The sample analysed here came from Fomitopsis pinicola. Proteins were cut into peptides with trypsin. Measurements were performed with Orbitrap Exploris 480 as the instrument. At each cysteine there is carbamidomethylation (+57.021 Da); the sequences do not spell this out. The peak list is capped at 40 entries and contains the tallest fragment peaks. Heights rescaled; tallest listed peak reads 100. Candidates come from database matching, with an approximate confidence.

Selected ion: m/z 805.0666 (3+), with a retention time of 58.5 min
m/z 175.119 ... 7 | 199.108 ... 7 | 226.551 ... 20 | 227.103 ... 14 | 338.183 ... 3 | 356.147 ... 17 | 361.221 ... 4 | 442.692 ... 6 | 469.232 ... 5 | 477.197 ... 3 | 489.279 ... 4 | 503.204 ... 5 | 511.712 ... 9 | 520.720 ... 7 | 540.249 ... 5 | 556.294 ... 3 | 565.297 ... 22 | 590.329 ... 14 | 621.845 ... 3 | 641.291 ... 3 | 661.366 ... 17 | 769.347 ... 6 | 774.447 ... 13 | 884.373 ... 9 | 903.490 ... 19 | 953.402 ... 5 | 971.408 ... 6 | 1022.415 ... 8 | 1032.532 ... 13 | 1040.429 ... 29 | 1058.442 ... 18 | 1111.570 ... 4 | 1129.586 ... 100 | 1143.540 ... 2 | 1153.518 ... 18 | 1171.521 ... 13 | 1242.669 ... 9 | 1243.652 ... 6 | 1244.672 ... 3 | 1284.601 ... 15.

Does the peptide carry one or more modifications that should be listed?
The answer is no.

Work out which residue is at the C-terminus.
Arginine, R.

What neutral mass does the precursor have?
Computed: 2412.178 Da. Method: (m/z − 1.00728) × 3.

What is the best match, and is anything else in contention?
TVHSDTQDSSILPEELATQSVR
Confidence: 0.99

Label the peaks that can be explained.
175.119	y1
199.108	int. PE-CO
227.103	int. PE
338.183	b3
356.147	int. PEE
361.221	y3
442.692	b8 2+
469.232	int. LPEE
477.197	b9-H2O 2+
489.279	y4
520.720	b10-H2O 2+
556.294	y10-H2O 2+
565.297	y10 2+
590.329	y5
621.845	y11 2+
641.291	b6
661.366	y6
769.347	b7
774.447	y7
884.373	b8
903.490	y8
953.402	b9-H2O
971.408	b9
1032.532	y9
1040.429	b10-H2O
1058.442	b10
1111.570	y10-H2O
1129.586	y10
1153.518	b11-H2O
1171.521	b11
1242.669	y11
1284.601	b12

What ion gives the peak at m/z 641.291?
m/z 641.291 represents b6, namely the first 6 residues (TVHSDT), charge 1+.

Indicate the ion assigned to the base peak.
At m/z 1129.586: y10, corresponding to the last 10 residues (PEELATQSVR), charge 1+.